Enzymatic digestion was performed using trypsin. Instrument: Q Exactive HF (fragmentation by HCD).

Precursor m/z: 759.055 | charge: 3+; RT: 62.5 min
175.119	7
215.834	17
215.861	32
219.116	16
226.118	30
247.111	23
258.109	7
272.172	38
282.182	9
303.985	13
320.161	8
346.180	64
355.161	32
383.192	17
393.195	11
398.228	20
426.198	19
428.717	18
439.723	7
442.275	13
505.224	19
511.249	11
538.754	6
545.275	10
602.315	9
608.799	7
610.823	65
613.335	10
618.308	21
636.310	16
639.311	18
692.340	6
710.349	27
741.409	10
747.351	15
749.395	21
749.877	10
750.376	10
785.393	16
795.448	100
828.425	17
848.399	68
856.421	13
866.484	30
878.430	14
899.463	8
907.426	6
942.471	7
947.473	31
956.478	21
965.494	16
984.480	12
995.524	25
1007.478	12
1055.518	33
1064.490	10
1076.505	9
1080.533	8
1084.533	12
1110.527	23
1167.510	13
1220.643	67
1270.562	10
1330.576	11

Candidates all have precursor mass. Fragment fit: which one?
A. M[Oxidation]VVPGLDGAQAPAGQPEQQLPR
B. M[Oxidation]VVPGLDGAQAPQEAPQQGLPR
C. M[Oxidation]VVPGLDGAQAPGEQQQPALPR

B; M[Oxidation]VVPGLDGAQAPQEAPQQGLPR.

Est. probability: 99%
Explained peaks:
175.119  y1
219.116  a2
226.118  int. PQ
247.111  b2
258.109  int. QE
272.172  y2
282.182  b3-CH4SO
346.180  b3
355.161  int. PQE
383.192  int. PGLD
398.228  y7^2
426.198  int. APQE
442.275  y4
511.249  int. PGLDGA
602.315  y11-NH3^2
610.823  y11^2
613.335  b6
710.349  b7-H2O
785.393  b8
795.448  y7
828.425  a9
856.421  b9
866.484  y8
965.494  y19^2
984.480  b10
995.524  y9
1055.518  b11
1220.643  y11
Apparently also in the isolation window: VHSPSGALEEC[Carbamidomethyl]YVTEIDQDK [z=3] - y4 505.224, y5 618.308, b7 636.310, y6 747.351, b8 749.395, y7 848.399, y8 947.473, b10 1007.478, y9 1110.527, b11 1167.510, y10 1270.562, b12 1330.576